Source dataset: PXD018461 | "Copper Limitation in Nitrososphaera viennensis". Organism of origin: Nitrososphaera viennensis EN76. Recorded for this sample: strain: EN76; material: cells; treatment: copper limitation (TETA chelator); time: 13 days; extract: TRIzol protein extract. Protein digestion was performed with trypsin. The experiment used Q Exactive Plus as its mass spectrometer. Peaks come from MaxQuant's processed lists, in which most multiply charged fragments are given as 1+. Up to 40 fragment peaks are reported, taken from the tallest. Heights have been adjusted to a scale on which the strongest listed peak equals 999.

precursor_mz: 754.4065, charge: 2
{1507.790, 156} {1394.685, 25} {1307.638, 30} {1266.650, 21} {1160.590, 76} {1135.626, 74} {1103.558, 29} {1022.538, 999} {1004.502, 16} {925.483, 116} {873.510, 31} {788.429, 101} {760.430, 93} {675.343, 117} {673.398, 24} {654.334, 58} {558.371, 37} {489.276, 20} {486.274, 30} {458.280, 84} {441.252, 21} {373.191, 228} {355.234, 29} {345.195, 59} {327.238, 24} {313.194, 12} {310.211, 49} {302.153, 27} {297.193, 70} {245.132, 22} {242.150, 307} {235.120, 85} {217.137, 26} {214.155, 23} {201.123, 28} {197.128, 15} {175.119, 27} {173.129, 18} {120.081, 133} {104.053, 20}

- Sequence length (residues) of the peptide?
  Peptide length = 14 residues.

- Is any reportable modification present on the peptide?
  Nope.

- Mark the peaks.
  175.119  y1 +R
489.276  y4 +NVT
675.343  y6 +GE
788.429  y7 +L
925.483  y8 +H
1022.538  y9 +P
1135.626  y10 +L
242.150  b3 +AGI
373.191  b4 +M
486.274  b5 +L
214.155  a3
345.195  a4
458.280  a5
173.129  int(VT-CO)
201.123  int(VT)
217.137  int(IM-CO)
235.120  int(PH)
245.132  int(IM)
302.153  int(GIM)
104.053  immonium M

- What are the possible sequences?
  AGIMLPHLGENVTR, 0.99

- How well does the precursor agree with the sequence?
  The calculated value is m/z 754.4061, and the resulting error is +0.5 ppm.

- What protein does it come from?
  Luciferase-like monooxygenase family protein (NVIE_023720, A0A060HU45), residues 3 to 16.

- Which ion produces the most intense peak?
  The signal at m/z 1022.538 corresponds to y9, namely the last 9 residues (PHLGENVTR), charge 1+.

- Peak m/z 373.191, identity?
  The signal at m/z 373.191 corresponds to b4, namely the first 4 residues (AGIM), charge 1+.